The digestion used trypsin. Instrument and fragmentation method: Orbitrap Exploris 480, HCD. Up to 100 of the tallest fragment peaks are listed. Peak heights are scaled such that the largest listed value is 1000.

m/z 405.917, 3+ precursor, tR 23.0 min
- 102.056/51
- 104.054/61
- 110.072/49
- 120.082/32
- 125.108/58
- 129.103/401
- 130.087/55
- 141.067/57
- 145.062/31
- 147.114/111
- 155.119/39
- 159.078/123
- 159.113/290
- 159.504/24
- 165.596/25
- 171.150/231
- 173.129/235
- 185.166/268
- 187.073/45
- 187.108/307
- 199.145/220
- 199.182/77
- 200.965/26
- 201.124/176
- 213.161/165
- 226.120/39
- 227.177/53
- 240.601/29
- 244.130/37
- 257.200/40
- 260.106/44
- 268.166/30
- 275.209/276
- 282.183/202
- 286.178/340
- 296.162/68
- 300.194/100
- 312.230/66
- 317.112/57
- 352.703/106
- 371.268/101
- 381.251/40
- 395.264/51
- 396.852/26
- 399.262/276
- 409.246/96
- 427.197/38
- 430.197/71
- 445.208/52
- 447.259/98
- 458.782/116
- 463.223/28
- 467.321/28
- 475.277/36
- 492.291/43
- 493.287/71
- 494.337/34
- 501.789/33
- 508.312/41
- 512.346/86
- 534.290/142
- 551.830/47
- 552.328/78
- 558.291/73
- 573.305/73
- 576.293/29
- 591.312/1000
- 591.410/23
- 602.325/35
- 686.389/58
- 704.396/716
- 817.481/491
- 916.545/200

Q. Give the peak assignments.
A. 591.312 y6; 704.396 y7; 817.481 y8; 129.103 y1-18; 286.178 SVV internal; 187.108 y3-17(2+); 275.209 y2; 399.262 b4; 185.166 VI-28 internal; 173.129 a2; 171.150 VV-28 internal; 199.145 VV internal; 282.183 b3-18; 916.545 y9; 201.124 b2; 213.161 VI internal; 534.290 y5; 458.782 y9(2+); 147.114 y1; 352.703 y7(2+); 371.268 a4; 300.194 b3; 447.259 y4; 409.246 y8(2+); 512.346 b5; 199.182 IL-28 internal; 573.305 y6-18; 296.162 y6(2+); 312.230 VVI internal; 686.389 y7-18; 317.112 GSGD internal; 130.087 y1-17; 227.177 IL internal; 551.830 y11(2+); 508.312 y10(2+); 381.251 b4-18; 257.200 y2-18; 244.130 DK internal; 494.337 b5-18; 145.062 GS internal; 268.166 SVV-18 internal

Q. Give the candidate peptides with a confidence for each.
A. LSVVILGSGDKK
Confidence in the match: 99%

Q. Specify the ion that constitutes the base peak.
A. At m/z 591.312 the ion is y6, which denotes the last 6 residues (GSGDKK), charge 1+.

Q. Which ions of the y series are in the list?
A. y1, y2, y4, y5, y6, y7, y8, y9, y10 and y11.